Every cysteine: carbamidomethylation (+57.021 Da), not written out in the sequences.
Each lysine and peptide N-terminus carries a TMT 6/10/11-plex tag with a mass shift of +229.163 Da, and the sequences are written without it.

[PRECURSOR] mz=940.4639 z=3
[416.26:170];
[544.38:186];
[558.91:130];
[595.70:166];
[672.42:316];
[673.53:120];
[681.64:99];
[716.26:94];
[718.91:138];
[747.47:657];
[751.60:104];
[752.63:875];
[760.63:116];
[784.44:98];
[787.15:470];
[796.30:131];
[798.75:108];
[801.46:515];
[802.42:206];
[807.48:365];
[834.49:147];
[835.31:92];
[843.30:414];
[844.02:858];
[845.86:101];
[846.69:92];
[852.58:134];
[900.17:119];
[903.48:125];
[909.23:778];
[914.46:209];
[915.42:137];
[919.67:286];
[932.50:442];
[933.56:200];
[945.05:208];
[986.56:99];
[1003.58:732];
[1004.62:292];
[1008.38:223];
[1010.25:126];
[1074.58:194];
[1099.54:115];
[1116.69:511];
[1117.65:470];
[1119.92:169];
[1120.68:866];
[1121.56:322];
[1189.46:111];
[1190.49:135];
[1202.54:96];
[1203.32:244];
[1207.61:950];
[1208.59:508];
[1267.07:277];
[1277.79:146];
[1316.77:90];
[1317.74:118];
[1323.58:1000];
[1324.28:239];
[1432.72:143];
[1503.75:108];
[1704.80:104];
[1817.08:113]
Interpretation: EPEESMSTSPQASIIAMEQQQLR
Est. probability: 99%
Could also be: none close
Molecular formula: C114[13C]4H196N31[15N]O43S2
Calculated monoisotopic mass: 2818.3680 Da
Share of listed intensity explained: 63%
Backbone bonds with an ion: 12 of 22
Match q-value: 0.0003
Protein: Probable E3 ubiquitin-protein ligase HERC1 (HERC1, Q15751)
Measured neutral mass: 2818.370 Da
Residues the ladder does not order: E1-T8, P10-Q11, A16-E18
Assignments:
[416.26:170] "y(3)+";
[544.38:186] "y(4)+";
[558.91:130] "y(9)++";
[595.70:166] "unassigned";
[672.42:316] "y(5)+";
[673.53:120] "y(5)+ iso1";
[681.64:99] "unassigned";
[716.26:94] "unassigned";
[718.91:138] "unassigned";
[747.47:657] "unassigned";
[751.60:104] "unassigned";
[752.63:875] "b(12)++";
[760.63:116] "unassigned";
[784.44:98] "y(6)-NH3+ or b(5)-NH3+";
[787.15:470] "b(13)-H2O++";
[796.30:131] "b(13)++";
[798.75:108] "unassigned";
[801.46:515] "y(6)+ or b(5)+";
[802.42:206] "unassigned";
[807.48:365] "unassigned";
[834.49:147] "unassigned";
[835.31:92] "unassigned";
[843.30:414] "unassigned";
[844.02:858] "unassigned";
[845.86:101] "unassigned";
[846.69:92] "unassigned";
[852.58:134] "b(14)++";
[900.17:119] "b(15)-H2O++";
[903.48:125] "unassigned";
[909.23:778] "b(15)++";
[914.46:209] "b(6)-H2O+ or y(7)-H2O+";
[915.42:137] "unassigned";
[919.67:286] "unassigned";
[932.50:442] "y(7)+ or b(6)+";
[933.56:200] "unassigned";
[945.05:208] "unassigned";
[986.56:99] "y(8)-NH3+";
[1003.58:732] "y(8)+";
[1004.62:292] "y(8)+ iso1";
[1008.38:223] "unassigned";
[1010.25:126] "y(18)++ or b(17)++";
[1074.58:194] "b(18)++";
[1099.54:115] "y(9)-NH3+";
[1116.69:511] "y(9)+";
[1117.65:470] "unassigned";
[1119.92:169] "unassigned";
[1120.68:866] "b(8)+";
[1121.56:322] "b(8)+ iso1";
[1189.46:111] "unassigned";
[1190.49:135] "unassigned";
[1202.54:96] "b(20)++";
[1203.32:244] "unassigned";
[1207.61:950] "b(9)+";
[1208.59:508] "b(9)+ iso1";
[1267.07:277] "b(21)++";
[1277.79:146] "unassigned";
[1316.77:90] "y(11)+";
[1317.74:118] "unassigned";
[1323.58:1000] "b(22)++";
[1324.28:239] "unassigned";
[1432.72:143] "b(11)+";
[1503.75:108] "b(12)+";
[1704.80:104] "unassigned";
[1817.08:113] "b(15)+"

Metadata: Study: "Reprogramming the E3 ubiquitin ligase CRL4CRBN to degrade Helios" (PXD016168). The sample under study is from Homo sapiens. The sample: run type: fraction series; strain: Jurkat; material: cells; health: T-cell acute lymphoblastic leukemia cell line; time: 4 hours; tmt channels: vehicle (DMSO) x3, ALV1 1 µM, ALV2 1 µM; fraction: 22. The sample was digested using trypsin. The instrument in this experiment was Orbitrap Fusion Lumos; ions were fragmented by CID. The fragment scans are low resolution (about ±0.5 m/z).